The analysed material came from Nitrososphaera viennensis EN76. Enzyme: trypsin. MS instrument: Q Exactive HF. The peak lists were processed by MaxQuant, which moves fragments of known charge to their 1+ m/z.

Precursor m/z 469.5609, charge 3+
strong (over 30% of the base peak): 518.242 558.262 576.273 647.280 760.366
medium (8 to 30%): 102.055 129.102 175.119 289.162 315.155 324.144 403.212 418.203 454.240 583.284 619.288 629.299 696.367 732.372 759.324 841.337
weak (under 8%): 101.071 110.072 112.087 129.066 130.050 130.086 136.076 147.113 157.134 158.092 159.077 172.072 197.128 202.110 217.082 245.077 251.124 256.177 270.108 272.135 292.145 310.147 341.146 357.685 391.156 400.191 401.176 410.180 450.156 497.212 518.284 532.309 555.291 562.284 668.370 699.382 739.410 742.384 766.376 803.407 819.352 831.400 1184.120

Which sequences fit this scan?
{"RVM(+15.99)DELAGTENR": 0.99}

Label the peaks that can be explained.
175.119 [y1] | 289.162 [y2] | 418.203 [y3] | 576.273 [y5] | 256.177 [b2] | 403.212 [b3] | 202.110 [b3²⁺] | 518.242 [b4] | 647.280 [b5] | 324.144 [b5²⁺] | 760.366 [b6] | 831.400 [b7] | 158.092 [y1-NH3] | 272.135 [y2-NH3] | 400.191 [y3-H2O] | 401.176 [y3-NH3] | 251.124 [y4-H2O²⁺] | 558.262 [y5-H2O] | 629.299 [y6-H2O] | 315.155 [y6-H2O²⁺] | 742.384 [y7-H2O] | 454.240 [b4-CH4SO] | 583.284 [b5-CH4SO] | 696.367 [b6-CH4SO] | 619.288 [a5] | 732.372 [a6] | 803.407 [a7] | 101.071 [internal AG-CO] | 129.066 [internal AG] | 159.077 [internal GT] | 217.082 [internal DE-CO] | 245.077 [internal DE] | 102.055 [imm(E)] | 112.087 [imm(R-NH3)]

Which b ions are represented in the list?
b2, b3, b4, b5, b6 and b7.

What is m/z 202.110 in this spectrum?
You are looking at b3²⁺ at m/z 202.110, which corresponds to the first 3 residues (RVM), charge 2+.

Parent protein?
LemA family protein (NVIE_017520, A0A060HLB9), residues 128 to 139.